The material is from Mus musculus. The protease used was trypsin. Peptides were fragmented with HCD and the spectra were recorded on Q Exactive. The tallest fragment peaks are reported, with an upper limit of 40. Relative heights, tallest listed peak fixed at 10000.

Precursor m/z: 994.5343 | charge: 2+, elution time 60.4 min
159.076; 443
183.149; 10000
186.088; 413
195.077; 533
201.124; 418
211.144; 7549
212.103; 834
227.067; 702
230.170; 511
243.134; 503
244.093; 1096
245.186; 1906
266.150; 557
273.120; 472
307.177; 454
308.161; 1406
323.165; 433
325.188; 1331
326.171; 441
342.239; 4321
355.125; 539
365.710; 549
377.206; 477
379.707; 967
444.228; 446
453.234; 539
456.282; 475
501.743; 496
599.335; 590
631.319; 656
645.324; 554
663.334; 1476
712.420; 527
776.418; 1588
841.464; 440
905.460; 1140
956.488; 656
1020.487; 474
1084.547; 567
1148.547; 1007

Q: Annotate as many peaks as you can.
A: 245.19 = y2 +LL | 342.24 = y3 +P | 456.28 = y4 +N | 377.21 = b1 +(tmt)-M(ox) | 663.33 = b4 +QGT | 776.42 = b5 +L | 905.46 = b6 +E | 1020.49 = b7 +D | 1148.55 = b8 +Q | 599.34 = b4-CH4SO | 645.32 = b4-H2O | 712.42 = b5-CH4SO | 841.46 = b6-CH4SO | 956.49 = b7-CH4SO | 1084.55 = b8-CH4SO | 273.12 = internal SAN | 325.19 = internal NPL | 230.17 = tag ion

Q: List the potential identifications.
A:
1) (tmt)-M(ox)QGTLEDQIISANPLL: secure, 99%

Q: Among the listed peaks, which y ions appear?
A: y2, y3 and y4.

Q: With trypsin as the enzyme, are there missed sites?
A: There are none.

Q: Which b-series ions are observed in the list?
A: b1, b4, b5, b6, b7 and b8.